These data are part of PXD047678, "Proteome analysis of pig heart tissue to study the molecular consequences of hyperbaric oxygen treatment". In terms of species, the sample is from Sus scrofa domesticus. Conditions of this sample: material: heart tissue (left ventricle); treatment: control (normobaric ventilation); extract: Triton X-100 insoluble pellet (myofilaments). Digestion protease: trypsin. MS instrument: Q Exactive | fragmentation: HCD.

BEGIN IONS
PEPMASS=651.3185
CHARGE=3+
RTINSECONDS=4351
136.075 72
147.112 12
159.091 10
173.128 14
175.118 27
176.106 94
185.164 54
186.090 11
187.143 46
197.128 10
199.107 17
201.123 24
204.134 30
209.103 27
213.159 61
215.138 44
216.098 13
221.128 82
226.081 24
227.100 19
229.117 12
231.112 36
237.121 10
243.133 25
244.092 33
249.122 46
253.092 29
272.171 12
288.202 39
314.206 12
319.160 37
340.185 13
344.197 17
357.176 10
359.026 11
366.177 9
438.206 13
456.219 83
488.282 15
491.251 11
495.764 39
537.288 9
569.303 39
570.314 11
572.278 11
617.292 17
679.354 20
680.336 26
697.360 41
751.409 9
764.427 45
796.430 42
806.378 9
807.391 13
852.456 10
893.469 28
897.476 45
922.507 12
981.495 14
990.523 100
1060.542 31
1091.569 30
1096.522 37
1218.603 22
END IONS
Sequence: FTIENEGTYTVQIHDGK
Posterior probability: 99%
Modified residues: none; Elemental formula: C86H130N22O30; Theoretical neutral mass: 1950.9323 Da; Precursor mass error: +0.7 ppm; Intensity explained: 40%; Residues the ladder does not order: F1-T2, I3-E4, N5-E6, G7-T8
Peaks accounted for: 136.08 Imm-Y; 147.11 y1; 204.13 y2; 221.13 a2; 231.11 b2-H2O; 249.12 b2; 319.16 y3; 344.20 b3-H2O; 357.18 internal IEN; 366.18 internal IHD; 438.21 y4-H2O; 456.22 y4; 491.25 b4; 569.30 y5; 679.35 y6-H2O; 680.34 y6-NH3; 697.36 y6; 796.43 y7; 897.48 y8; 1060.54 y9; 1218.60 y11